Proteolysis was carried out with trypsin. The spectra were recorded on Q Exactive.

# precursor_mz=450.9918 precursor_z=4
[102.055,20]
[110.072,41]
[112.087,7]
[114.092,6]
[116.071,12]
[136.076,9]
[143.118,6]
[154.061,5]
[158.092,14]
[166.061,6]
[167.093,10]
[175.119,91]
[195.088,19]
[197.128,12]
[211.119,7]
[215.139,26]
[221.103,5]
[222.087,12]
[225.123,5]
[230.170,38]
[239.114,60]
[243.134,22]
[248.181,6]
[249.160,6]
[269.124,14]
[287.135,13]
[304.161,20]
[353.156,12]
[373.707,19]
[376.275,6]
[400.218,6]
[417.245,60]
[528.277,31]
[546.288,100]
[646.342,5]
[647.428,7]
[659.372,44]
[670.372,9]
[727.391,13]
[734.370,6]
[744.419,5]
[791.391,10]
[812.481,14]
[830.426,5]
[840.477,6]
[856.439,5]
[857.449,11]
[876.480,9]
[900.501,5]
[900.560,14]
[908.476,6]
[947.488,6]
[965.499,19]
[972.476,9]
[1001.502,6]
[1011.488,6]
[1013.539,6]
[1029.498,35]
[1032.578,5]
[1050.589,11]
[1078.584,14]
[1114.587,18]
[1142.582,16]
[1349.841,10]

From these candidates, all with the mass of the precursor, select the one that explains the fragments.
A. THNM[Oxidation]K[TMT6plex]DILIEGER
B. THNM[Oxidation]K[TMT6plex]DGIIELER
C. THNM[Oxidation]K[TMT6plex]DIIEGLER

B, that is, THNM[Oxidation]K[TMT6plex]DGIIELER. Matched fragment ions of the b and y series: 7 for A, 11 for B and 8 for C.

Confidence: firm
Ion assignments:
| m/z | ion |
|---|---|
| 175.119 | y1 |
| 304.161 | y2 |
| 417.245 | y3 |
| 546.288 | y4 |
| 659.372 | y5 |
| 239.114 | b2 |
| 353.156 | b3 |
| 857.449 | b5 |
| 972.476 | b6 |
| 1029.498 | b7 |
| 1142.582 | b8 |
| 158.092 | y1-17 |
| 287.135 | y2-17 |
| 400.218 | y3-17 |
| 528.277 | y4-18 |
| 221.103 | b2-18 |
| 908.476 | b6-64 |
| 965.499 | b7-64 |
| 1011.488 | b7-18 |
| 1078.584 | b8-64 |
| 211.119 | a2 |
| 1001.502 | a7 |
| 1114.587 | a8 |
| 215.139 | int IE-28 |
| 225.123 | int IE-18 |
| 243.134 | int IE |
| 734.370 | int NM[Oxidation]K[TMT6plex]D |
| 102.055 | imm. E |
| 110.072 | imm. H |
| 112.087 | imm. R-17 |
| 230.170 | cleaved tag |